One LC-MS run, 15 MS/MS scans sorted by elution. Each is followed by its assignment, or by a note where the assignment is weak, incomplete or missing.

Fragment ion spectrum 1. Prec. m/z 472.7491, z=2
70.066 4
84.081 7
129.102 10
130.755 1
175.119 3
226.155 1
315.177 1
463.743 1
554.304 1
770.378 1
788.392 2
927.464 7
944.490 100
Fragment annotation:
imm. P: 70.066
y1: 175.119
b3: 315.177
prec-18^2: 463.743
b6: 554.304
b8: 770.378
y8: 788.392
prec: 944.490
First choice: RSAPAASER (confidence 0.90)
Formula: C37H65N15O14

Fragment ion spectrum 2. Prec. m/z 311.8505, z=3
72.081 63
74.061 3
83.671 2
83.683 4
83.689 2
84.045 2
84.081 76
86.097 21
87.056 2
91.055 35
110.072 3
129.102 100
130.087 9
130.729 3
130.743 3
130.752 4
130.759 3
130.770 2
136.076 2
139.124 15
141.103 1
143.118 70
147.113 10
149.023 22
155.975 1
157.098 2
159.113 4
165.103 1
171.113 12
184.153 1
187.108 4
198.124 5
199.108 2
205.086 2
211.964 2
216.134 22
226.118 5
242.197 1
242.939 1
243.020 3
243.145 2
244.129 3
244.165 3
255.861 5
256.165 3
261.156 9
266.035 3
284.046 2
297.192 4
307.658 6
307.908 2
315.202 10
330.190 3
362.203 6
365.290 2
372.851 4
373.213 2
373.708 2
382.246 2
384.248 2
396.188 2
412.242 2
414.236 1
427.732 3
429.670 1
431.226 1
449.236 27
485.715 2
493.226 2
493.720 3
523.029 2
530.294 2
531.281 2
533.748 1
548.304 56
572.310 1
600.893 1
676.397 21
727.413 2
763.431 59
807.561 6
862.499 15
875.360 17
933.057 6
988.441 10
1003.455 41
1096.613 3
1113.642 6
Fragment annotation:
imm. V: 72.081
y1^2: 74.061
imm. K-17: 84.081
imm. N: 87.056
y1-18: 129.102
y1-17: 130.087
a2: 143.118
y1: 147.113
int(VS-28): 159.113
b2: 171.113
int(VS): 187.108
int(SK-18): 198.124
int(SK): 216.134
y2-18: 243.145
y2-17: 244.129
y2: 261.156
int(VSK-18): 297.192
int(VSK): 315.202
y6-17^2: 330.190
y3: 362.203
y7-18^2: 373.213
y7-17^2: 373.708
y4-18: 431.226
y4: 449.236
y5-18: 530.294
y5-17: 531.281
y5: 548.304
y6: 676.397
y7: 763.431
y8: 862.499
First choice: AVSKVSTNK (confidence 0.99)
Formula: C39H72N12O14

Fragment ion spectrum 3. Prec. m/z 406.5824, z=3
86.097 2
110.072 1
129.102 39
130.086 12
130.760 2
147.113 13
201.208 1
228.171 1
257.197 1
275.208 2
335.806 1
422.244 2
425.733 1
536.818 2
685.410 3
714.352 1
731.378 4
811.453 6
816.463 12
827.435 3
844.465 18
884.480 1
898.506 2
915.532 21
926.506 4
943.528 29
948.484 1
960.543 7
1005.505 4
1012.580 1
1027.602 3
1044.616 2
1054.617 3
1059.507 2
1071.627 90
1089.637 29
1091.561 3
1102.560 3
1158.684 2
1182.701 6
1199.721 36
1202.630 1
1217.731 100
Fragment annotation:
imm. L/I: 86.097
y1-18: 129.102
y1-17: 130.086
y1: 147.113
y2-18: 257.197
y2: 275.208
b6-17: 714.352
b6: 731.378
a7: 816.463
b7-17: 827.435
b7: 844.465
a8: 915.532
b8-17: 926.506
b8: 943.528
b9: 1071.627
prec: 1217.731
First choice: RTRETSIVKK (confidence 0.90)
Formula: C51H96N18O16

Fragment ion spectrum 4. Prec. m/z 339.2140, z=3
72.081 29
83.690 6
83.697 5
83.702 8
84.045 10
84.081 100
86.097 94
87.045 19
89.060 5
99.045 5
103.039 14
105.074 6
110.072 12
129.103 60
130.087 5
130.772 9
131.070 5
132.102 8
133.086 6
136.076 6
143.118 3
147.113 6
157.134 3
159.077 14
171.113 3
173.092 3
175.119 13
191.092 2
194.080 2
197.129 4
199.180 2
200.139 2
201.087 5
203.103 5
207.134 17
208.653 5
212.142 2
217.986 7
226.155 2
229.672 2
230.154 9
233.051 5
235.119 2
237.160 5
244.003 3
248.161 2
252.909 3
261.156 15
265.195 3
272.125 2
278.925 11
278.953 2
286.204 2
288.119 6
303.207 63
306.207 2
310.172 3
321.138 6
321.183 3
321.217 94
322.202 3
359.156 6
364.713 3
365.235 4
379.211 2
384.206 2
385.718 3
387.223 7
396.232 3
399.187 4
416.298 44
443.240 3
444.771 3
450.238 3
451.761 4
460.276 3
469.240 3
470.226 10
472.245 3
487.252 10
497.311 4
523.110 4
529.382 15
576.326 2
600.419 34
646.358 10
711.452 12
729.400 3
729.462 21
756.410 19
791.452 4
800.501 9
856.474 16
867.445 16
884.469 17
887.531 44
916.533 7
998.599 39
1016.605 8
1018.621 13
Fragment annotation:
imm. E-18: 84.045
imm. K-17: 84.081
imm. L/I: 86.097
y1: 175.119
y3-17^2: 200.139
y3^2: 208.653
y4^2: 265.195
int(AEA): 272.125
int(SAE): 288.119
int(SAEA): 359.156
y6^2: 365.235
b4-17: 399.187
y3: 416.298
b5-18: 469.240
b5-17: 470.226
b5: 487.252
y4: 529.382
y5: 600.419
y6-18: 711.452
y6: 729.462
y7: 800.501
y8: 887.531
First choice: KSAEAILKR (confidence 0.99)
Formula: C44H82N14O13

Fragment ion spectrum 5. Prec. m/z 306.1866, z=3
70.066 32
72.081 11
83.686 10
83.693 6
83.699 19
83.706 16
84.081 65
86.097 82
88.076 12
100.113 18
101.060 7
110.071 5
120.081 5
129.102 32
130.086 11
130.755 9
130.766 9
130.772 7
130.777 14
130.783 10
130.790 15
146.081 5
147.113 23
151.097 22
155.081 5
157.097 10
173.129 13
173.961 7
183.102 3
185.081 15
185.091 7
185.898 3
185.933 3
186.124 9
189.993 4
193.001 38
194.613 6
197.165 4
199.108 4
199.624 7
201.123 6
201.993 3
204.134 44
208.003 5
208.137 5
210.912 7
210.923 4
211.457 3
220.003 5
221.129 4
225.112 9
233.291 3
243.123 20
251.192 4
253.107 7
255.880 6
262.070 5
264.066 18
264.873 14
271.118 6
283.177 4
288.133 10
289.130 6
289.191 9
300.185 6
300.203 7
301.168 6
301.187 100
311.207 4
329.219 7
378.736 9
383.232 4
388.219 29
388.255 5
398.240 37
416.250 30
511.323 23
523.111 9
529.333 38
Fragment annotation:
imm. P: 70.066
imm. K-17: 84.081
imm. L/I: 86.097
y1-18: 129.102
y1-17: 130.086
y1: 147.113
y3^2: 151.097
int(PG): 155.081
int(SP-28): 157.097
int(SL-28): 173.129
int(SP): 185.091
y2-18: 186.124
y4^2: 194.613
b2-17: 199.108
b4-18^2: 199.624
int(SL): 201.123
y2: 204.134
y3-18: 283.177
prec-18^3: 300.185
y3: 301.187
b3-18: 311.207
b3: 329.219
y4: 388.219
a4: 388.255
b4-18: 398.240
b4: 416.250
b5-18: 511.323
b5: 529.333
First choice: KSLSLSPGK (confidence 0.99)
Formula: C40H73N11O13

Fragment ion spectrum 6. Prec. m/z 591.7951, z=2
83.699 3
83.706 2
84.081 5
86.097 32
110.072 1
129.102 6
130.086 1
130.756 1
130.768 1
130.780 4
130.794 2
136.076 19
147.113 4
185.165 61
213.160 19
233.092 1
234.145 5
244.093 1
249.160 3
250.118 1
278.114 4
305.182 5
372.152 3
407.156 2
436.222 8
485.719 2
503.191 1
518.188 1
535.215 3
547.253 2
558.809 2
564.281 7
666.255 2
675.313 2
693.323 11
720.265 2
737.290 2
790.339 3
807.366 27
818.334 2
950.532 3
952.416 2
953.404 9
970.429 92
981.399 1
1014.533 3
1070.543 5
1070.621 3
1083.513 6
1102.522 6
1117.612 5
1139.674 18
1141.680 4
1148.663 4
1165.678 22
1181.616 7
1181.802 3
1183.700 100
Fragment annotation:
imm. K-17: 84.081
imm. L/I: 86.097
y1-18: 129.102
y1-17: 130.086
imm. Y: 136.076
y1: 147.113
a2: 185.165
b2: 213.160
y2: 234.145
int(NE): 244.093
int(YN-28): 250.118
int(YN): 278.114
y3: 305.182
int(NEQ): 372.152
int(YNE): 407.156
y4: 436.222
y8^2: 485.719
int(NEQM): 503.191
int(YNEQ): 535.215
y5-17: 547.253
y5: 564.281
y6-18: 675.313
y6: 693.323
y7-17: 790.339
y7: 807.366
y8-18: 952.416
y8-17: 953.404
y8: 970.429
y9: 1083.513
First choice: VIYNEQMASK (confidence 0.99)
Formula: C51H83N13O17S

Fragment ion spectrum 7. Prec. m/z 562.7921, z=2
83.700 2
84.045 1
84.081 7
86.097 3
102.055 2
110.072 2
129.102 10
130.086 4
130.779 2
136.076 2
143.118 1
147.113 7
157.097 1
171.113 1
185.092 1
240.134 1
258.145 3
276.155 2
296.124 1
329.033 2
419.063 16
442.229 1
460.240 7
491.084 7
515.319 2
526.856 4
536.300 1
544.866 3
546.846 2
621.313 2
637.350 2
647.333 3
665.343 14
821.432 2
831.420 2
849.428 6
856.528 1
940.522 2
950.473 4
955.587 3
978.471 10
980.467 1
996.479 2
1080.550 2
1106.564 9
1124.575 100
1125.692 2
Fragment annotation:
imm. E-18: 84.045
imm. K-17: 84.081
imm. L/I: 86.097
imm. E: 102.055
y1-18: 129.102
y1-17: 130.086
imm. Y: 136.076
y1: 147.113
y2-18: 258.145
y2: 276.155
y4-18: 442.229
y4: 460.240
a5: 637.350
b5-18: 647.333
b5: 665.343
a7: 821.432
b7-18: 831.420
b7: 849.428
y8-18: 950.473
b8: 978.471
prec: 1124.575
First choice: RMYLTPSEK (confidence 0.90)
Formula: C49H81N13O15S

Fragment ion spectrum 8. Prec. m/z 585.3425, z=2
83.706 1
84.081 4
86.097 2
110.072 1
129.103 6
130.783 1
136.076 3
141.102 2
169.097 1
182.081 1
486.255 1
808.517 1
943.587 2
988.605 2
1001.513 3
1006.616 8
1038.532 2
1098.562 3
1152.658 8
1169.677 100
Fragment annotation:
imm. K-17: 84.081
imm. L/I: 86.097
imm. Y: 136.076
y1: 182.081
b7-17: 808.517
b8: 988.605
prec: 1169.677
First choice: KLRGRTLYY (confidence 0.60); anything else (confidence 0.40)

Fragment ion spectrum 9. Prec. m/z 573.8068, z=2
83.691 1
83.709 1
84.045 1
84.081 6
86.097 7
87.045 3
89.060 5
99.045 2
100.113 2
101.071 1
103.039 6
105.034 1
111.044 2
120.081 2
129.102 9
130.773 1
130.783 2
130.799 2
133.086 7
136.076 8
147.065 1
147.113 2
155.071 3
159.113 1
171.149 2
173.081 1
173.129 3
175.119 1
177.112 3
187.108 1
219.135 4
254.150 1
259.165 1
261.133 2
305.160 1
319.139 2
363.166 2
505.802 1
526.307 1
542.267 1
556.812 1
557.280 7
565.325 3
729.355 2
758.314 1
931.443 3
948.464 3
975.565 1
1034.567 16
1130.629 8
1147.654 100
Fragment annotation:
imm. Q-17: 84.045
imm. K-17: 84.081
imm. Q: 101.071
imm. F: 120.081
y1-18: 129.102
y1: 147.113
a2: 171.149
y8-17: 931.443
y8: 948.464
First choice: VVQNGFFAHK (confidence 0.60); anything else (confidence 0.40)

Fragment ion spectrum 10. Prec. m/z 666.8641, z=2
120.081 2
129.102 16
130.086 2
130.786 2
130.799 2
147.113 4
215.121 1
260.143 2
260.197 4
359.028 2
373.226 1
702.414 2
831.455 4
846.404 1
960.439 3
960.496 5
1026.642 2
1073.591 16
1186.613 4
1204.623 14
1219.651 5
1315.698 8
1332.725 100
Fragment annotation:
y1-18: 129.102
y1-17: 130.086
y1: 147.113
b2: 260.143
y2: 260.197
b3: 373.226
y6: 702.414
y7: 831.455
b7: 846.404
b8: 960.439
y8: 960.496
y9: 1073.591
b10: 1186.613
y10: 1204.623
prec: 1332.725
First choice: KMLEENTNILK (confidence 0.99)
Formula: C57H101N15O19S

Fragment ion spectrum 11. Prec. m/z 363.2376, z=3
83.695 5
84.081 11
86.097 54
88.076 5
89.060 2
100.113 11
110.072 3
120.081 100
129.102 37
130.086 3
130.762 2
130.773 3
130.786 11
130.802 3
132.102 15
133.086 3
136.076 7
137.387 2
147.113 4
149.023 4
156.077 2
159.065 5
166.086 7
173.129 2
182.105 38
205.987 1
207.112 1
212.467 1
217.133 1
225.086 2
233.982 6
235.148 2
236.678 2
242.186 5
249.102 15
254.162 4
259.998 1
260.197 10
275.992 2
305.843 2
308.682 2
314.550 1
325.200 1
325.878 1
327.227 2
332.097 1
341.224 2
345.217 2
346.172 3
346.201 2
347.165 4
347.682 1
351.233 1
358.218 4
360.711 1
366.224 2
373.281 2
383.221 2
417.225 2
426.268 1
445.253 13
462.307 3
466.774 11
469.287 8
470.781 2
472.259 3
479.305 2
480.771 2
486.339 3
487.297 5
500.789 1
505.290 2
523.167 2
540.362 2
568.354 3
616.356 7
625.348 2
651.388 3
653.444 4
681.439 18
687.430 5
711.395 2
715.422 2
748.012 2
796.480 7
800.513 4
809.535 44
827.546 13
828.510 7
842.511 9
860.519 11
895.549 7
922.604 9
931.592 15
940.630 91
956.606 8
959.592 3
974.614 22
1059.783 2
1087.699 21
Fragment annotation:
imm. K-17: 84.081
imm. L/I: 86.097
imm. F: 120.081
y1: 132.102
a2: 217.133
y4^2: 236.678
y2-18: 242.186
y2: 260.197
b5^2: 308.682
b6^2: 358.218
y3: 373.281
b3-18: 383.221
y8-17^2: 462.307
int(PRSK): 469.287
int(PRSKV): 568.354
b5: 616.356
int(PRSKVL): 681.439
a6: 687.430
b6: 715.422
a7: 800.513
b7: 828.510
y8: 940.630
b8: 956.606
prec: 1087.699
First choice: FPRSKVLKL (confidence 0.95)
Formula: C52H90N14O11

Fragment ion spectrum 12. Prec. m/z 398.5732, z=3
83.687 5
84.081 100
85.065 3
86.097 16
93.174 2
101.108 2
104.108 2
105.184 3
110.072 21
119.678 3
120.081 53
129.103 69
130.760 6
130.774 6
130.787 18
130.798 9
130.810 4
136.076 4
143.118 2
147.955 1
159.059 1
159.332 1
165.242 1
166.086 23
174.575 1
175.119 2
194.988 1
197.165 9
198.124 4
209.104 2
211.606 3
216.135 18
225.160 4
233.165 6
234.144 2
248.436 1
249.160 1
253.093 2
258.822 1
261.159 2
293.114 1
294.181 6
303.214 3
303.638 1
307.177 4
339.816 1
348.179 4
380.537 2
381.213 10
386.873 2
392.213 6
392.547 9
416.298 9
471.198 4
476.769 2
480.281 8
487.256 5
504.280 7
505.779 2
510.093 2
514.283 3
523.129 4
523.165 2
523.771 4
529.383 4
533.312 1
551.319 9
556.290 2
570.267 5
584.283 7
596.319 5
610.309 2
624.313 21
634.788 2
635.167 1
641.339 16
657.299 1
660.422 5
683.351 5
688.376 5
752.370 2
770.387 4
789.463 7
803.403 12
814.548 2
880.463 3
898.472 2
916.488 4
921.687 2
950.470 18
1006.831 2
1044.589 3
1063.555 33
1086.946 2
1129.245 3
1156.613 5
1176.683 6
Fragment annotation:
imm. K-17: 84.081
imm. L/I: 86.097
a1: 101.108
imm. Y: 136.076
y1: 175.119
b2-17: 225.160
y2: 303.214
y3: 416.298
y7^2: 476.769
y4: 529.383
y8^2: 533.312
y5: 660.422
y6: 789.463
First choice: KLYEMILKR (confidence 0.90)
Formula: C55H96N14O13S
Likely interfering peptide: KLFDHAVSKF, charge 3, m/z 397.89; its peaks: y1 166.086, y2 294.181, y3 381.213, y4 480.281, b4 504.280, y5 551.319, b5 641.339, y6 688.376, y7 803.403, y8 950.470, y9 1063.555

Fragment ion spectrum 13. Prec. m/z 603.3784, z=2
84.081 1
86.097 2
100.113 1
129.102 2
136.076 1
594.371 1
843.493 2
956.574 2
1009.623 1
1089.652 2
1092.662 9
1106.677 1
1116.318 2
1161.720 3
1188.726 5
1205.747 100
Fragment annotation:
imm. L/I: 86.097
prec-18^2: 594.371
b7-17: 843.493
b8-17: 956.574
y8: 1009.623
y9-17: 1089.652
y9: 1106.677
prec: 1205.747
First choice: VPRTHRLITL (confidence 0.60); anything else (confidence 0.40)

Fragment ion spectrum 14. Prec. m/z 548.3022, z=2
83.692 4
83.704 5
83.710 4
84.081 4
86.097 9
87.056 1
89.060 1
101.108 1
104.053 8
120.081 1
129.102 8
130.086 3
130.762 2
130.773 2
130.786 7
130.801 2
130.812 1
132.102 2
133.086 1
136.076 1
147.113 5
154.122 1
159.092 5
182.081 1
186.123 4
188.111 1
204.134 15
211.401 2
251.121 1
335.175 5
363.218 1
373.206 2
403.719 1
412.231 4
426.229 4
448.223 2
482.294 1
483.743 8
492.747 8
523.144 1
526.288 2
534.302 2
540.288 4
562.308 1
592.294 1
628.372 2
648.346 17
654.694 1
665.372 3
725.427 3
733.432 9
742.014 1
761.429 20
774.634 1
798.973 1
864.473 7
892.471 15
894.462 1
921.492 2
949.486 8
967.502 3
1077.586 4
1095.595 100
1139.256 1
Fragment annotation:
imm. K-17: 84.081
imm. L/I: 86.097
imm. N: 87.056
imm. K: 101.108
imm. M: 104.053
y1-18: 129.102
y1-17: 130.086
imm. Y: 136.076
y1: 147.113
y2-18: 186.123
y2: 204.134
y3: 335.175
b4: 534.302
b5: 648.346
a6: 733.432
b6: 761.429
a7: 864.473
b7: 892.471
y8-18: 921.492
b8: 949.486
prec: 1095.595
First choice: RTYLNLMGK (confidence 0.99)
Formula: C48H82N14O13S

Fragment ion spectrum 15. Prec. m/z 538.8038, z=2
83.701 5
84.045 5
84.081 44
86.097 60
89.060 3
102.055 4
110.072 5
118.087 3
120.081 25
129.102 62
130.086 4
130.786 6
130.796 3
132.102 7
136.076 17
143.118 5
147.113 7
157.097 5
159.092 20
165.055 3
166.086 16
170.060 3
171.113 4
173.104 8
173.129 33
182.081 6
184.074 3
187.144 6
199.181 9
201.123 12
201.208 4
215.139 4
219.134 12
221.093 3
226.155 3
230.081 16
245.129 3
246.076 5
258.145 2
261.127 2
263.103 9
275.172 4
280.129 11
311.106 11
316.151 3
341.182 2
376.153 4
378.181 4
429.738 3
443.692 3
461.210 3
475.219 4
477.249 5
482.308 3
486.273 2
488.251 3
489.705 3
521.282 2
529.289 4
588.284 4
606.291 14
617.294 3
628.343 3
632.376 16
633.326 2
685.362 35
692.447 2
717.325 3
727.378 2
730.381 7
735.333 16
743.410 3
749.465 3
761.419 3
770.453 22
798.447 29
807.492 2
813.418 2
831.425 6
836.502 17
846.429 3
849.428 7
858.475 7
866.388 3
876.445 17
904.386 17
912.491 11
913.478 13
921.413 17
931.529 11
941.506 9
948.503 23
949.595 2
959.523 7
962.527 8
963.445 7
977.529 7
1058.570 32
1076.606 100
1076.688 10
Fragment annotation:
imm. E-18: 84.045
imm. K-17: 84.081
imm. L/I: 86.097
imm. E: 102.055
y1: 118.087
imm. F: 120.081
y2-18: 201.123
y2: 219.134
b2: 226.155
b3: 341.182
b7^2: 429.738
b4: 488.251
b6-18: 727.378
b7: 858.475
a8: 931.529
b8-18: 941.506
y8: 948.503
b8: 959.523
prec: 1076.606
First choice: KPDFKELTV (confidence 0.99)
Formula: C50H81N11O15
Likely interfering peptide: RPVSSTGINF, charge 2, m/z 539.29; its peaks: y1 166.086, y2 280.129, b6 628.343, b7 685.362, b8 798.447, b9 912.491

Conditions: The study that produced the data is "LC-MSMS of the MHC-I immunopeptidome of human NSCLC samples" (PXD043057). The sample is from Homo sapiens. Recorded for this sample: material: lung tumor tissue; clinical group: non-small cell lung carcinoma; extract: MHC class I immunoprecipitation (W6/32), eluted peptides. The analysis was done without digesting the sample with a protease. Data were collected on orbitrap.